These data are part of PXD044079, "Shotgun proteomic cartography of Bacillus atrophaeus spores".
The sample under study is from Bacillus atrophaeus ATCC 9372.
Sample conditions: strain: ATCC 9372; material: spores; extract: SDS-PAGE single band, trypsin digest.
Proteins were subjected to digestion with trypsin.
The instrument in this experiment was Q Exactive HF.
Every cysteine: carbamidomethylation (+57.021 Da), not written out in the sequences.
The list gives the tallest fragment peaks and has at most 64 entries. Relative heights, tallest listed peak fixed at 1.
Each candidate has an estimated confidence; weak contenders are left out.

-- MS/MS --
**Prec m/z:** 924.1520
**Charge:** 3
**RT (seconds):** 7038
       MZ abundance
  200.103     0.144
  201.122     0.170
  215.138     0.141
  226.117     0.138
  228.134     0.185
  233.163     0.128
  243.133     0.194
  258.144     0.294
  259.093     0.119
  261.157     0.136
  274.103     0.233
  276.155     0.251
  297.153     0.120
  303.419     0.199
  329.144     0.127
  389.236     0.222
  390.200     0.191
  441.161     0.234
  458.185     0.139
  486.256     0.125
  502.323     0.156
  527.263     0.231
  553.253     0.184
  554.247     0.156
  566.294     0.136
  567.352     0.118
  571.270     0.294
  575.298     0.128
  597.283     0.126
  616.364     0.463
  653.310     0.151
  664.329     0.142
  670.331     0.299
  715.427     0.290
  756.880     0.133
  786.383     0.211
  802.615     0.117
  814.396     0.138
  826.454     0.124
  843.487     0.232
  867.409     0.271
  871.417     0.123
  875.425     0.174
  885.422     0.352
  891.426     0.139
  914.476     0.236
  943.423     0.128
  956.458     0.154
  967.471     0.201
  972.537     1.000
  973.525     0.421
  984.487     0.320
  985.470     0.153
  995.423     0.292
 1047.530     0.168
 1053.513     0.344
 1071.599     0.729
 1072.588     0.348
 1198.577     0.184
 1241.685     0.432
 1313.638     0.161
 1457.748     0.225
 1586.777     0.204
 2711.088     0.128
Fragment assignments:
y2 +EK	276.155
y3 +I	389.236
y4 +L	502.323
y5 +N	616.364
y6 +V	715.427
y7 +Q	843.487
y8 +E	972.537
y9 +V	1071.599
y11 +GL	1241.685
y13 +SE	1457.748
b2 +QA	200.103
b3 +E	329.144
b4 +E	458.185
b5 +I	571.270
b6 +V	670.331
b8 +SQ	885.422
b9 +V	984.487
b12 +SLE	1313.638
b15 +SEG	1586.777
y2-H2O	258.144
y7-NH3	826.454
b4-NH3	441.161
b5-H2O	553.253
b5-NH3	554.247
b6-NH3	653.310
b8-H2O	867.409
b9-NH3	967.471
b10-H2O	1053.513
internal-SL	201.122
internal-EI-CO	215.138
internal-QV	228.134
internal-EI	243.133
internal-EE	259.093
internal-SEG	274.103
Match: QAEEIVSQVSLESEGLVEQVNLIEK, 0.99
Mods: none
Molecular formula: C119H200N30O45
Monoisotopic mass: 2769.4284 Da
From protein: Septation ring formation regulator EzrA (ezrA, A0ABN3ZBP9)
Neutral mass: 2769.434 Da